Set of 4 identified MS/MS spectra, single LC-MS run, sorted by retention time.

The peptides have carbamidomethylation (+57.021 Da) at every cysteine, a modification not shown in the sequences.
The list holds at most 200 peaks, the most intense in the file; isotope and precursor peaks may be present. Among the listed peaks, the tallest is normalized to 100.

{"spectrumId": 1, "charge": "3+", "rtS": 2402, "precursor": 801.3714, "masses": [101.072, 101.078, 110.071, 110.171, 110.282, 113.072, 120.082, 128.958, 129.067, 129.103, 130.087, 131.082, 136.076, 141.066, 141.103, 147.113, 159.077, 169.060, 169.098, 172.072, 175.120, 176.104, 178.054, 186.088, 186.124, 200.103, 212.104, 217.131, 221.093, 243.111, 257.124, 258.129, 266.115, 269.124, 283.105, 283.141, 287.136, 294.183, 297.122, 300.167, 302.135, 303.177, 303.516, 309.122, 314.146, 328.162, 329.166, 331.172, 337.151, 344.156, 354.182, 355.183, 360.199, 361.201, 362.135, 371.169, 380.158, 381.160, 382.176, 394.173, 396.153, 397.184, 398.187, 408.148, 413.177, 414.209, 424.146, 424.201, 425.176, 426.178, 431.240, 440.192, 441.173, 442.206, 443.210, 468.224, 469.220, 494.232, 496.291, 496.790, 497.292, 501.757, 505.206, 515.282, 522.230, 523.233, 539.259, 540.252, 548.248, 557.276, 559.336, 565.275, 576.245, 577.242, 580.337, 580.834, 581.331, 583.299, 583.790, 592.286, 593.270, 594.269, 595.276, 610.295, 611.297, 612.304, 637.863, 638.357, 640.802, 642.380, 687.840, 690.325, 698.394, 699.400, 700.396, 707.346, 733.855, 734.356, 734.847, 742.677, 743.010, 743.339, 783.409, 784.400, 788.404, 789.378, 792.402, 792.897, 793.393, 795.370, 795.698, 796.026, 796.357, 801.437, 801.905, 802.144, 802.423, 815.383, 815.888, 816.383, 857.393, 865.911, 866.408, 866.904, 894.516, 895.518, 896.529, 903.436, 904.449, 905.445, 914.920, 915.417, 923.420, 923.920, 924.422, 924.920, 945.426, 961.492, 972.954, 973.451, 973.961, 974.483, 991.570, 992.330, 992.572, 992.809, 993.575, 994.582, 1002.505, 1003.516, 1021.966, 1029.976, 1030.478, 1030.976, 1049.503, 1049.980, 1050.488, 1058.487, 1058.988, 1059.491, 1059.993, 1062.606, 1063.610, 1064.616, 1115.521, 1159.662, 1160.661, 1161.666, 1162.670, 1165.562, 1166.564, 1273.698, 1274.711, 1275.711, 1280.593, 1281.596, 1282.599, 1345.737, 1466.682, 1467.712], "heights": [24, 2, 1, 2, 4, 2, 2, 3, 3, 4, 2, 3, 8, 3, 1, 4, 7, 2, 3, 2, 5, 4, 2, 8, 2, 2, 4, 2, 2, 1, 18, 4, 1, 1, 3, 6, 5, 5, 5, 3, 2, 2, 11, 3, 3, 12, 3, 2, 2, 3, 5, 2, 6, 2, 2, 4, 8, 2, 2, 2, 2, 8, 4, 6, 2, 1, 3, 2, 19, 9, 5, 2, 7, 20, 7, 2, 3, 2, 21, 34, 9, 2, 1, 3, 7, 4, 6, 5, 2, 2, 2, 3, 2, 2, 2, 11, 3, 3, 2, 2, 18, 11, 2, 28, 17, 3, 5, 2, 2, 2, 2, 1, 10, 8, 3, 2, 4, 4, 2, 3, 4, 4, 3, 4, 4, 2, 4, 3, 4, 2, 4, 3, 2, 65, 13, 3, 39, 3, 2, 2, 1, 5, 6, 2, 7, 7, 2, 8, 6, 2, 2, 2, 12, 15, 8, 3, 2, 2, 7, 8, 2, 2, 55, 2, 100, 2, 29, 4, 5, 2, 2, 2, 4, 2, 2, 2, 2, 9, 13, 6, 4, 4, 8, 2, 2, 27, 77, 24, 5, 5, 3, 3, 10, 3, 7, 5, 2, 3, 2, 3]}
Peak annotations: 147.113 y1 | 294.183 y2 | 431.240 y3 | 559.336 y4 | 788.404 y6 | 903.436 y7 | 1002.505 y8 | 501.757 y8(2+) | 1165.562 y9 | 1280.593 y10 | 640.802 y10(2+) | 690.325 y11(2+) | 1466.682 y12 | 733.855 y12(2+) | 815.383 y13(2+) | 865.911 y14(2+) | 923.420 y15(2+) | 972.954 y16(2+) | 1029.976 y17(2+) | 1058.487 y18(2+) | 159.077 b2 | 287.136 b3 | 344.156 b4 | 557.276 b6 | 129.103 y1-18 | 130.087 y1-17 | 414.209 y3-17 | 857.393 y14-17(2+) | 914.920 y15-17(2+) | 1049.980 y18-17(2+) | 141.066 b2-18 | 269.124 b3-18 | 440.192 b5-18 | 441.173 b5-17 | 539.259 b6-18 | 131.082 a2 | 795.370 parent-18(3+) | 795.698 parent-17(3+) | 101.072 imm. Q | 110.071 imm. H | 120.082 imm. F | 136.076 imm. Y | 734.356 y12(2+) isotope | 796.026 parent-17(3+) isotope | 796.357 parent-17(3+) 2nd isotope | 815.888 y13(2+) isotope | 816.383 y13(2+) 2nd isotope | 866.408 y14(2+) isotope | 866.904 y14(2+) 2nd isotope | 915.417 y15-17(2+) isotope | 923.920 y15(2+) isotope | 924.422 y15(2+) 2nd isotope | 924.920 y15(2+) 3rd isotope | 973.451 y16(2+) isotope | 1003.516 y8 isotope | 1030.478 y17(2+) isotope | 1030.976 y17(2+) 2nd isotope | 1050.488 y18-17(2+) isotope | 1058.988 y18(2+) isotope | 1059.491 y18(2+) 2nd isotope | 1059.993 y18(2+) 3rd isotope | 1166.564 y9 isotope | 1281.596 y10 isotope | 1282.599 y10 2nd isotope
Putative peptide: TGQGNVDTYSVDYVDNDKHFK (99%)
Source protein: asparagine synthase (glutamine-hydrolyzing) (asnB, A0ABT6TDB6)

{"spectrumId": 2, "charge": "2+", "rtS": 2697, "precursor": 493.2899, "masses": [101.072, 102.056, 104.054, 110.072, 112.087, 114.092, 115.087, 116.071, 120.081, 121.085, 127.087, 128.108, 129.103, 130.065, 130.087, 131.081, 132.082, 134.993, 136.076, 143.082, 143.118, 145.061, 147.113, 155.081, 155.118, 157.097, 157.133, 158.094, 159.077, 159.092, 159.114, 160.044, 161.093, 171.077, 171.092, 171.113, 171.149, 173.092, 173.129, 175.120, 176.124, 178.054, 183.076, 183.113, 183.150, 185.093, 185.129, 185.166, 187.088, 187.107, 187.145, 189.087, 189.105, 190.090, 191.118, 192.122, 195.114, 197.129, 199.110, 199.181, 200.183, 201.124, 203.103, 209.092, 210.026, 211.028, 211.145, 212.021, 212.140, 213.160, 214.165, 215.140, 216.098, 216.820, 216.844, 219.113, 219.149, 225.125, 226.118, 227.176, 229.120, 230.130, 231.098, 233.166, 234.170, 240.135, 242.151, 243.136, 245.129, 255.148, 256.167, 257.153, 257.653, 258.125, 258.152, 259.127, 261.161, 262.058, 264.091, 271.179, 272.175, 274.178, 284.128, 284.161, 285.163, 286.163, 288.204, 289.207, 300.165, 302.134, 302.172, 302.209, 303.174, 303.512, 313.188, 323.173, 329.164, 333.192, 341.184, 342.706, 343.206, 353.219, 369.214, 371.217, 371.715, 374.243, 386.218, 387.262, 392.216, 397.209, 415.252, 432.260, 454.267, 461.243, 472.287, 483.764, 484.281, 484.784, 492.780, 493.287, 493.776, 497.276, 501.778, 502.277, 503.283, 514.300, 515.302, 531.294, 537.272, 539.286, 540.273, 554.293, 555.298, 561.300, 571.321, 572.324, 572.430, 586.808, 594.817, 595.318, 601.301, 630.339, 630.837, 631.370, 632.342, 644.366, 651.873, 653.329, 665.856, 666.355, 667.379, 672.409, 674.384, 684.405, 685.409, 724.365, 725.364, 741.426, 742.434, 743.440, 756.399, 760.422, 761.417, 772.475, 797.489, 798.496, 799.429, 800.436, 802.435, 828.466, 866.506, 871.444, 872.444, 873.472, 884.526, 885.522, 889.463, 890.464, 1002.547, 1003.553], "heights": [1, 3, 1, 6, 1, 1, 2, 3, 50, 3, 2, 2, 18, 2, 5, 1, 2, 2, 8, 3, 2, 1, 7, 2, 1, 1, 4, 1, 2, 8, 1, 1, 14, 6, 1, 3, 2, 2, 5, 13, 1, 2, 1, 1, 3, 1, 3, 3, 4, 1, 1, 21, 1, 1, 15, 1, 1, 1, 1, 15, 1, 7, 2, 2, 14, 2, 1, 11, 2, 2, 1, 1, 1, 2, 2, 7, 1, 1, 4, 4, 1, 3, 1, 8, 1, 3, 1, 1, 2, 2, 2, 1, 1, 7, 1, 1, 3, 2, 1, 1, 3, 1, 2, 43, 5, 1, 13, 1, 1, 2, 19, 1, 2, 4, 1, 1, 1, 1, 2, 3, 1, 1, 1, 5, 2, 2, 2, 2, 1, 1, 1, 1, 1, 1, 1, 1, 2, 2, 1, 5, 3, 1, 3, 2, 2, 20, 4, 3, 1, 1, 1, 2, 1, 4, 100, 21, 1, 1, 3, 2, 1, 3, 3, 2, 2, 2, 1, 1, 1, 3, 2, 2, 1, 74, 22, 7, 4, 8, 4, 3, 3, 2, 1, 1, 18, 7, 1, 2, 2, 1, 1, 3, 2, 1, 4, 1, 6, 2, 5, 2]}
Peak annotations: 175.120 y1 | 288.204 y2 | 514.300 y4 | 257.653 y4(2+) | 571.321 y5 | 286.163 y5(2+) | 684.405 y6 | 342.706 y6(2+) | 797.489 y7 | 884.526 y8 | 189.087 b2 | 302.172 b3 | 415.252 b4 | 158.094 y1-17 | 271.179 y2-17 | 497.276 y4-17 | 554.293 y5-17 | 667.379 y6-17 | 866.506 y8-18 | 171.077 b2-18 | 284.161 b3-18 | 454.267 b5-18 | 161.093 a2 | 274.178 a3 | 387.262 a4 | 484.281 parent-18(2+) | 493.287 parent(2+) | 127.087 internal GP-28 | 143.118 internal IG-28 | 155.081 internal GP | 171.113 internal IG | 173.129 internal SI-28 | 183.113 internal SI-18 | 199.181 internal II-28 | 201.124 internal SI | 215.140 internal EL-28 | 225.125 internal EL-18 | 227.176 internal II | 243.136 internal EL | 397.209 internal IGPE | 102.056 imm. E | 112.087 imm. R-17 | 176.124 y1 isotope | 190.090 b2 isotope | 200.183 internal II-28 isotope | 285.163 b3-18 isotope | 289.207 y2 isotope | 303.174 b3 isotope | 343.206 y6(2+) isotope | 515.302 y4 isotope | 555.298 y5-17 isotope | 572.324 y5 isotope | 685.409 y6 isotope | 798.496 y7 isotope | 885.522 y8 isotope
Putative peptide: TSIIGPELR (99%)
Source protein: dTDP-4-dehydrorhamnose reductase (KB449_05490, A0ABT6TC38)

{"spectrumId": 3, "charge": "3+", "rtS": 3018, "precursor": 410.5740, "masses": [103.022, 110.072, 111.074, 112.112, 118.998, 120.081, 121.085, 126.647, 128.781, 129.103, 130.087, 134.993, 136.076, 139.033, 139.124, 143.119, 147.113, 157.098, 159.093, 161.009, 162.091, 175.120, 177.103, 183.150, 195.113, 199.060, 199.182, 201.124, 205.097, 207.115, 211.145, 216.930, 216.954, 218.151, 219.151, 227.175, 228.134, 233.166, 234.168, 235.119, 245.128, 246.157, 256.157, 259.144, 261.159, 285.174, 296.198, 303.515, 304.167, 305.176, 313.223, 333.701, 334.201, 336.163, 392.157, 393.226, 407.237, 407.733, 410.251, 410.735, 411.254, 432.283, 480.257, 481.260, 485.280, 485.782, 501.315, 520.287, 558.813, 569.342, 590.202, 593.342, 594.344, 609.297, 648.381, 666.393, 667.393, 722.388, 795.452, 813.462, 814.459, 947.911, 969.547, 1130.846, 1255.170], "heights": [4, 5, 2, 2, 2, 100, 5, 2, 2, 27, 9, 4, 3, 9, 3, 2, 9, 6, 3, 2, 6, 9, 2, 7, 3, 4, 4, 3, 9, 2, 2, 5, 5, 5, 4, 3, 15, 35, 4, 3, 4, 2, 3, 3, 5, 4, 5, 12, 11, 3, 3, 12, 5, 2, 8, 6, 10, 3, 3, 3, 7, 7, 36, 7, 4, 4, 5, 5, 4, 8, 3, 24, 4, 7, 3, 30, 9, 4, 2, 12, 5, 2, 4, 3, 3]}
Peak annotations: 147.113 y1 | 218.151 y2 | 432.283 y4 | 569.342 y5 | 285.174 y5(2+) | 666.393 y6 | 333.701 y6(2+) | 813.462 y7 | 407.237 y7(2+) | 969.547 y9 | 485.280 y9(2+) | 558.813 y10(2+) | 261.159 b2 | 129.103 y1-18 | 130.087 y1-17 | 201.124 y2-17 | 313.223 y3-18 | 648.381 y6-18 | 795.452 y7-18 | 233.166 a2 | 157.098 internal GV | 177.103 internal FG-28 | 205.097 internal FG | 235.119 internal PH | 245.128 internal FP | 304.167 internal FGV | 481.260 internal VFPH | 520.287 internal PHTIA | 110.072 imm. H | 120.081 imm. F | 121.085 imm. F isotope | 234.168 a2 isotope | 334.201 y6(2+) isotope | 485.782 y9(2+) isotope | 667.393 y6 isotope | 814.459 y7 isotope
Putative peptide: LFGVFPHTIAK (99%)
Source protein: Homoserine O-acetyltransferase (metA, A0ABT6TCU5)

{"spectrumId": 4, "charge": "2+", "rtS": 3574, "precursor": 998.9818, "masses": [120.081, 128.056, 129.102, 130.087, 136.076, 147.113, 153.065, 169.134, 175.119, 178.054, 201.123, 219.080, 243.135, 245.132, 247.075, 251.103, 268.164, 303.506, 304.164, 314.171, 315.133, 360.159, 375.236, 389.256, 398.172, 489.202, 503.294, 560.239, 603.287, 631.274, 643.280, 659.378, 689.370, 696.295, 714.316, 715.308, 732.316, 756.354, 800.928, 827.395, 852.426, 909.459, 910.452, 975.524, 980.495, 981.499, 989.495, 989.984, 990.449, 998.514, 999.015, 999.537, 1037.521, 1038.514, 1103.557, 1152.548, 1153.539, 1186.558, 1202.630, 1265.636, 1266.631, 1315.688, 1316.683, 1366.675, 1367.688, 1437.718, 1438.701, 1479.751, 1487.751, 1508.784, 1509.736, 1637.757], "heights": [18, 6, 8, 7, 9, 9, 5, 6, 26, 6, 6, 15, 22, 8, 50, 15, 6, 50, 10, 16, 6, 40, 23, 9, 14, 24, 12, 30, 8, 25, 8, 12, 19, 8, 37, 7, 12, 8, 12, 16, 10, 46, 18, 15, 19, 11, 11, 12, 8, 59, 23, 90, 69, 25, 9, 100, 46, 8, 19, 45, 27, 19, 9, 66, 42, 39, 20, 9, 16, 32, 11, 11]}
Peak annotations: 175.119 y1 | 375.236 y3 | 503.294 y4 | 689.370 y5 | 909.459 y7 | 980.495 y8 | 1037.521 y9 | 1152.548 y10 | 1265.636 y11 | 1366.675 y12 | 1437.718 y13 | 247.075 b2 | 360.159 b3 | 489.202 b4 | 560.239 b5 | 631.274 b6 | 732.316 b7 | 714.316 b7-18 | 827.395 b8-18 | 219.080 a2 | 201.123 internal SI | 243.135 internal LE | 245.132 internal ML | 314.171 internal LEA | 136.076 imm. Y | 981.499 y8 isotope | 1266.631 y11 isotope | 1367.688 y12 isotope
Putative peptide: DMLEAATIDGAGYWQSIR (99%)
Source protein: Sugar ABC transporter permease (KB449_26650, A0ABT6TNX6)

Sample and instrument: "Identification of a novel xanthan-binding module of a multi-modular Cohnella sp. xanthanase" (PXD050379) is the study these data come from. The sample originates from Cohnella sp. The proteins were cleaved with trypsin. Peptides were fragmented with HCD and the spectra were recorded on Q Exactive HF.